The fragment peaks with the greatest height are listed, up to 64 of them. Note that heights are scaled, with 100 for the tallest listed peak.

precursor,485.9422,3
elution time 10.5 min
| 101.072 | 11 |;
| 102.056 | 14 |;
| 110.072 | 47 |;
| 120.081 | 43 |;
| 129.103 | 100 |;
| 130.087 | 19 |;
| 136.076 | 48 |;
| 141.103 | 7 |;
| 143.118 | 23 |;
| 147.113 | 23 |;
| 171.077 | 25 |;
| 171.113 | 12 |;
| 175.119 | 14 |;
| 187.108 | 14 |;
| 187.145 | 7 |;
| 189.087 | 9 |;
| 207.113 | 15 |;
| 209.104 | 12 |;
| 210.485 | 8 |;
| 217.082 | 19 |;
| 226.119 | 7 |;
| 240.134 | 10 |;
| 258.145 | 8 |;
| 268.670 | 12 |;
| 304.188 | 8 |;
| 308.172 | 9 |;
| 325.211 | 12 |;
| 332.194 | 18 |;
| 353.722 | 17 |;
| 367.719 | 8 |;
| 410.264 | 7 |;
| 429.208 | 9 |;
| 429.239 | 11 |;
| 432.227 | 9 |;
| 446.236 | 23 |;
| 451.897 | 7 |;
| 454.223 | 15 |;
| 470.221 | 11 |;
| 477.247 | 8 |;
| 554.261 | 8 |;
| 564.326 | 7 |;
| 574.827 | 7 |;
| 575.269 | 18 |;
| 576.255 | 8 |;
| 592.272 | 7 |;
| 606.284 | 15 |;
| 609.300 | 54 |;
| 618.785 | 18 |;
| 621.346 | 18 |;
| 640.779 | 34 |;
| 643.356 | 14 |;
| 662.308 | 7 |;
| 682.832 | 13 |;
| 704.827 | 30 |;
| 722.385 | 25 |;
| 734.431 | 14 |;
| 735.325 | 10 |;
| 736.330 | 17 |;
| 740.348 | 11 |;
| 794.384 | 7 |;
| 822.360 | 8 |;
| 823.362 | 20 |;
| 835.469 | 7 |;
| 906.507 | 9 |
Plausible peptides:
#1 VAHGK[+57.0215]ALLYNGQK: likely
Neutral mass: 1454.805 Da
Peak assignments: 129.10 = y1-H2O, 609.30 = y5, 136.08 = imm. Y, 110.07 = imm. H, 722.39 = y6, 446.24 = y4, 147.11 = y1, 143.12 = a2, 130.09 = y1-NH3, 332.19 = y3, 621.35 = b6, 643.36 = y11 2+, 734.43 = b7, 171.11 = b2, 101.07 = imm. Q, 429.24 = y11 3+, 906.51 = y8, 429.21 = y4-NH3, 308.17 = b3, 258.15 = y2-NH3, 367.72 = b7 2+, 835.47 = y7, 574.83 = y10 2+, 592.27 = y5-NH3

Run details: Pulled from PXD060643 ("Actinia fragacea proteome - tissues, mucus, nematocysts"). Species: Actinia fragacea. Sample conditions: extract: SDT buffer protein extract, trypsin digest. The proteins were cleaved with trypsin. The fragmentation method was HCD, and the measurements were made on Q Exactive HF.